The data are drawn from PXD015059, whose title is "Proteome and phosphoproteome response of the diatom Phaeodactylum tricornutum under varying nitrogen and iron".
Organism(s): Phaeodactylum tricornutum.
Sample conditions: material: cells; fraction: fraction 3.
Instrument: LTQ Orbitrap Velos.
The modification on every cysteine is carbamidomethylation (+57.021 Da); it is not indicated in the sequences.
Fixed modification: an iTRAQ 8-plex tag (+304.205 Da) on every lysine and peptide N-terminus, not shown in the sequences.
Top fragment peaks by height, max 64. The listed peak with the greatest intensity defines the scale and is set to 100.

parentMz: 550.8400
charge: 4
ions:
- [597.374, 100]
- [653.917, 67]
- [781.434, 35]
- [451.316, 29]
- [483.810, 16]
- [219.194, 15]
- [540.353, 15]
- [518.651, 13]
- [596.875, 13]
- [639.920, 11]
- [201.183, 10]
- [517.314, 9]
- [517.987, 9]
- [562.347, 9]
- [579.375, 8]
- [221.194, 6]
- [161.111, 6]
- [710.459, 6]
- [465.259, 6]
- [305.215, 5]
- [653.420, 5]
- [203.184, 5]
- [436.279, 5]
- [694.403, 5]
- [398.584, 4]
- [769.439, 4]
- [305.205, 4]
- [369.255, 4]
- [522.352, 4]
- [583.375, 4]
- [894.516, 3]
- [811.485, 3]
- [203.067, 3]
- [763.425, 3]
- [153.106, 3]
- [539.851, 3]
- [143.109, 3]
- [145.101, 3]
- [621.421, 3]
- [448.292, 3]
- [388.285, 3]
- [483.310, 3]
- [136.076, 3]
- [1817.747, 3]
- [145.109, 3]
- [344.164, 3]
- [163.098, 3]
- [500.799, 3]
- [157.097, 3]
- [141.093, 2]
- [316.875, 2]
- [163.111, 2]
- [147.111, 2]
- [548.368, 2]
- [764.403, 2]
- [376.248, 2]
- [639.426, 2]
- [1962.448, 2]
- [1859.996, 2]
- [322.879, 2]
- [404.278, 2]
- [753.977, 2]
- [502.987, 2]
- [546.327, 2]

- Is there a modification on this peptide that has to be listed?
  No, none.

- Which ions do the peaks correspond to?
  597.374 b6++
653.917 b7++
781.434 y4+
451.316 y1+
483.810 b4++
540.353 b5++
562.347 y2-NH3+
579.375 y2+
710.459 b8++
305.215 intact tag
694.403 y3+
369.255 b1++
894.516 y5+
811.485 b10++
203.067 int. SD
763.425 y4-H2O+
448.292 b3++
764.403 y4-NH3+
753.977 b9++

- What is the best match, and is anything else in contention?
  {"KGTAINLISDQK": 0.99}

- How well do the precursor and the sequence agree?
  The calculated m/z equals 550.8412; accordingly, the error equals -2.1 ppm.

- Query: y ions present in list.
  y1, y2, y3, y4 and y5.

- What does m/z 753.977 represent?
  m/z 753.977 is assigned as b9++, that is, the first 9 residues (KGTAINLIS), charge 2+.

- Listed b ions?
  b1, b3, b4, b5, b6, b7, b8, b9 and b10.